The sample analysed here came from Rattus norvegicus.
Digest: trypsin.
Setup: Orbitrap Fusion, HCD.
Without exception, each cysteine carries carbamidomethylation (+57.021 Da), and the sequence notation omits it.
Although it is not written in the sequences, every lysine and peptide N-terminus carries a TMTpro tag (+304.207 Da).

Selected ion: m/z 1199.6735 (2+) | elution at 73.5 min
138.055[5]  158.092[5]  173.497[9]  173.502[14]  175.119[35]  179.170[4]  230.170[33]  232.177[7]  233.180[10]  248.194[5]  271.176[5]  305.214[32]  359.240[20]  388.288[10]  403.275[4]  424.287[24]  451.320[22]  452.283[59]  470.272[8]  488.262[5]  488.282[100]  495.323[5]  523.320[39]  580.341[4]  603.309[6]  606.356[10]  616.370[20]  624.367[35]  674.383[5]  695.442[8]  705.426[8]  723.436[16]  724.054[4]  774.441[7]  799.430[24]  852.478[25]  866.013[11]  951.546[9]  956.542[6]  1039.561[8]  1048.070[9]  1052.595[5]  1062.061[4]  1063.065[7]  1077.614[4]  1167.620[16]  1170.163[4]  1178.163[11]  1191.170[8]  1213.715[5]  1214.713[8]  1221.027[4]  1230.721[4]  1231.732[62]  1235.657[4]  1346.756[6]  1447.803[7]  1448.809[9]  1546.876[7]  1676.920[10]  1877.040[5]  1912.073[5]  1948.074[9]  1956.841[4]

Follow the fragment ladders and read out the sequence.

The precursor at m/z 1199.6735, charge 2+, has a neutral mass of 2397.332 Da.

y ions, from the C-terminus, starting at water plus a proton (19.018):
y1 175.119: +156.101 = R
y3 359.240: +184.121 = a mass that would fit A + L/I
y4 488.282: +129.042 = E
y5 603.309: +115.027 = D
y7 799.430: +196.121 = a mass that would fit P + V
y8 1231.732: +432.302 = K(+304.21)
y9 1346.756: +115.024 = D
y10 1447.803: +101.047 = T
y11 1546.876: +99.073 = V
Subtracting the last y ion from MH+: 851.46 = a gap (residues unknown)

We read the b series from the N-terminus, starting from a proton (1.007):
b1 452.283: +451.276 = F with the terminal +304.21
b2 523.320: +71.037 = A
b3 624.367: +101.047 = T
b4 723.436: +99.069 = V
b5 852.478: +129.042 = E
b6 951.546: +99.068 = V
b7 1052.595: +101.049 = T
b8 1167.620: +115.025 = D

Partial sequence: FATVEVTDK[196.121]DE[184.121]R.

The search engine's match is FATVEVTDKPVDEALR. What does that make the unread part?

- PV: calculated 196.121, observed 196.121
- AL: calculated 184.121, observed 184.121
Its calculated mass is 2397.340 Da, and the precursor gives 2397.332.

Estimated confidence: high, 99%
Ion assignments: 175.119 y_1, 359.240 y_3, 488.282 y_4, 603.309 y_5, 799.430 y_7, 1231.732 y_8, 616.370 y_8^2+, 1346.756 y_9, 1447.803 y_10, 1546.876 y_11, 452.283 b_1, 523.320 b_2, 624.367 b_3, 723.436 b_4, 852.478 b_5, 951.546 b_6, 1052.595 b_7, 1167.620 b_8, 158.092 y_1-NH3, 271.176 y_2-NH3, 470.272 y_4-H2O, 1213.715 y_8-H2O, 1214.713 y_8-NH3, 606.356 b_3-H2O, 705.426 b_4-H2O, 424.287 a_1, 495.323 a_2, 695.442 a_4, 1191.170 p-NH3^2+, 305.214 intact tag, 1448.809 y_10 isotope